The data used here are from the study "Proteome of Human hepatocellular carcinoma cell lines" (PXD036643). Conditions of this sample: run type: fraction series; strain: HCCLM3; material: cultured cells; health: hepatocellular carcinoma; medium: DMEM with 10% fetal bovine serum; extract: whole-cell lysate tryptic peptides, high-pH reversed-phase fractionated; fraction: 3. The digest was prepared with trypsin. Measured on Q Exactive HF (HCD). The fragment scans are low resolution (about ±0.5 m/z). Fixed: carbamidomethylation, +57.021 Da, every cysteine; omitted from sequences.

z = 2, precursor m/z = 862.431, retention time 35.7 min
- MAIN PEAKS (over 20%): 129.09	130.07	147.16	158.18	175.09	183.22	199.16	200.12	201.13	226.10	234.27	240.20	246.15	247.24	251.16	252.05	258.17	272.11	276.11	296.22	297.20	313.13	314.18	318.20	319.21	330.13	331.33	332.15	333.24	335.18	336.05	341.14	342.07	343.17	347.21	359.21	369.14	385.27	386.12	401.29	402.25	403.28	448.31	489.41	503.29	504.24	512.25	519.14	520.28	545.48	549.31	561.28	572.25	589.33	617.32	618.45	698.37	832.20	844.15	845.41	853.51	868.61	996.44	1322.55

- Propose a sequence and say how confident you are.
  AQSNQAQQYSGITLSK (98%)

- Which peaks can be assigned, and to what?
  [(147.16, "y1"), (234.27, "y2"), (347.21, "y3"), (448.31, "y4"), (561.28, "y5"), (868.61, "y8"), (996.44, "y9"), (200.12, "b2"), (401.29, "b4"), (512.25, "b5-NH3"), (853.51, "precursor-H2O²⁺")]

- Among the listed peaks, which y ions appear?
  y1, y2, y3, y4, y5, y8 and y9.

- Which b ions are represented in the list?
  b2 and b4.

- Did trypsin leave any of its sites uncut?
  None.

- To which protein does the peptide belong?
  Myotubularin-related protein 11 (MTMR11, A4FU01), residues 166 to 181.